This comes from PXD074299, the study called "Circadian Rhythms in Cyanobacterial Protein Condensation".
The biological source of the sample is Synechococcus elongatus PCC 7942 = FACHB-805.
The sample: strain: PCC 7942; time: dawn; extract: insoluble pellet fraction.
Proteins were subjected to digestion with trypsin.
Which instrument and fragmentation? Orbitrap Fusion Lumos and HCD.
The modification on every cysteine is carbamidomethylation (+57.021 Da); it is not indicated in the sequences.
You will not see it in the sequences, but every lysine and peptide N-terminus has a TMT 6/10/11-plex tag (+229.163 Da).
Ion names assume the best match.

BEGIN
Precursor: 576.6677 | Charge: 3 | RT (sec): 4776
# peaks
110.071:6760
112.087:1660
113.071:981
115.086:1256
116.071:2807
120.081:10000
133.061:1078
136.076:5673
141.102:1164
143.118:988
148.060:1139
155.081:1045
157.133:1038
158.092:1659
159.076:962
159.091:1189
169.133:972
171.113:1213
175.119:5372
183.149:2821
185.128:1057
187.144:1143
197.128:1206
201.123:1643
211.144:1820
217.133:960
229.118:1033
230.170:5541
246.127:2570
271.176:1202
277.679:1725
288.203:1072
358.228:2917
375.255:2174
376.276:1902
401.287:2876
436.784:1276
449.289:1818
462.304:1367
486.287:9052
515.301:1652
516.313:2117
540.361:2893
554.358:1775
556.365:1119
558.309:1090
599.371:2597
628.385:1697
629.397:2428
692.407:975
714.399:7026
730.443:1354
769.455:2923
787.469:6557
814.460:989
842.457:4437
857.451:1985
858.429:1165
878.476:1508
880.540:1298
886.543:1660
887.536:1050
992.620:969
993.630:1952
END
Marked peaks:
y1	175.119
y2	288.203
y3	401.287
y4	516.313
y5	629.397
y6	730.443
y7	787.469
y8	886.543
b1	358.228
b2	486.287
b3	599.371
b4	714.399
b5	842.457
y1-NH3	158.092
y2-NH3	271.176
y7-H2O	769.455
a5	814.460
immonium R-NH3	112.087
tag ion	230.170
y8 13C	887.536
Top hit: QQLDQVGTLDLLR
Posterior probability: 0.99
Chemical formula: C72[13C]4H131N20[15N]O24
Theoretical neutral mass: 1726.9780 Da
Mass error: +1.9 ppm
From protein: DEAD/DEAH box helicase-like (Synpcc7942_1065, Q31PC4)
Position in protein: 76-88
Species: Synechococcus elongatus
Neutral mass: 1726.981 Da